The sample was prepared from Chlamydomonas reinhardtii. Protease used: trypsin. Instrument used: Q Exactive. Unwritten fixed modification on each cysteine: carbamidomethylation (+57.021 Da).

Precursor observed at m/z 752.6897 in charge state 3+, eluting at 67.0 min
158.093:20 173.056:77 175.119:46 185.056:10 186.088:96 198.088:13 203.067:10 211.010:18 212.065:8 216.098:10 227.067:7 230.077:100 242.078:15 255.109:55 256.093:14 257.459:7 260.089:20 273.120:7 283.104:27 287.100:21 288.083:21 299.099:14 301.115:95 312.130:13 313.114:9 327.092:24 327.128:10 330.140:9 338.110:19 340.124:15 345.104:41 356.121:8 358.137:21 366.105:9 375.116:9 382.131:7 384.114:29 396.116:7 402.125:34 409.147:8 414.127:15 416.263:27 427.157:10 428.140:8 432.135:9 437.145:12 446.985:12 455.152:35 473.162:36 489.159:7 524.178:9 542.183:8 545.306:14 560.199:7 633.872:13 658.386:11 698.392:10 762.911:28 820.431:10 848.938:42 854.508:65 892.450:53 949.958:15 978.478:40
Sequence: AGGDGDSGDEEQQRPVIEQIR
Confidence: 99%
Next best: none
Theoretical neutral mass: 2255.0414 Da; Precursor mass error: +2.6 ppm; Explained intensity: 73%; Backbone bonds with an ion: 14 of 20; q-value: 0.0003; Residues whose order the peaks leave open: A1-G3, Q12-R14, P15-V16, Q19-I20
Fragment annotation:
158.093 20 a3
173.056 77 int GD
175.119 46 y1
185.056 10 int DS-H2O
186.088 96 b3
198.088 13 none
203.067 10 int DS
211.010 18 none
212.065 8 none
216.098 10 none
227.067 7 none
230.077 100 int GGD
242.078 15 int GDS-H2O
255.109 55 none
256.093 14 none
257.459 7 none
260.089 20 int GDS
273.120 7 a4
283.104 27 b4-H2O
287.100 21 int GGDG
288.083 21 int DGD
299.099 14 none
301.115 95 b4
312.130 13 none
313.114 9 none
327.092 24 none
327.128 10 none
330.140 9 a5
338.110 19 none
340.124 15 b5-H2O
345.104 41 int GDGD
356.121 8 none
358.137 21 b5
366.105 9 none
375.116 9 int DGDS
382.131 7 none
384.114 29 none
396.116 7 none
402.125 34 none
409.147 8 none
414.127 15 none
416.263 27 y3
427.157 10 none
428.140 8 none
432.135 9 none
437.145 12 none
446.985 12 none
455.152 35 b6-H2O
473.162 36 b6
489.159 7 none
524.178 9 none
542.183 8 b7-H2O
545.306 14 y4
560.199 7 b7
633.872 13 y10²⁺
658.386 11 y5
698.392 10 y11²⁺
762.911 28 y12²⁺
820.431 10 y13²⁺
848.938 42 y14²⁺
854.508 65 y7
892.450 53 y15²⁺
949.958 15 y16²⁺
978.478 40 y17²⁺